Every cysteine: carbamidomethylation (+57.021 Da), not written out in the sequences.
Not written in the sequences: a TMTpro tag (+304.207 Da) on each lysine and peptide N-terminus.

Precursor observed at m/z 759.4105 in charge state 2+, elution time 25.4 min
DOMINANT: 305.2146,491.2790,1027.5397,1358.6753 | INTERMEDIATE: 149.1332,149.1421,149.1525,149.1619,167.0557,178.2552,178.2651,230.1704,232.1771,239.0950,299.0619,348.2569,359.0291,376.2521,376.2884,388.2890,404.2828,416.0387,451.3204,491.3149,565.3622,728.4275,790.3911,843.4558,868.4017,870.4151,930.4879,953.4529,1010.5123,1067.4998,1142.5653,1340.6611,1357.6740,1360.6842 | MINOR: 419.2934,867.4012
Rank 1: ADPSDYNK, probability 0.99
Formula: C54[13C]14H106N12[15N]4O22
Theoretical neutral mass: 1516.8019 Da
Matched intensity: 58%
Species: Mus musculus
Order not shown by the fragments: none
Explained peaks:
- y1, 451.3204
- y2, 565.3622
- y3, 728.4275
- y4, 843.4558
- y5, 930.4879
- y6, 1027.5397
- y7, 1142.5653
- b1, 376.2521
- b2, 491.2790
- b5, 790.3911
- b6, 953.4529
- b7, 1067.4998
- y6-NH3, 1010.5123
- a1, 348.2569
- cleaved tag, 305.2146

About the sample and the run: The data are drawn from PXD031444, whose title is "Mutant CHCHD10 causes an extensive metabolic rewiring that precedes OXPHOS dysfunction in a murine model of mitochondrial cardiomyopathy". The sample derives from Mus musculus. Sample conditions: material: heart. The digest was prepared with trypsin. Instrument = Orbitrap Fusion Lumos; fragmentation = HCD.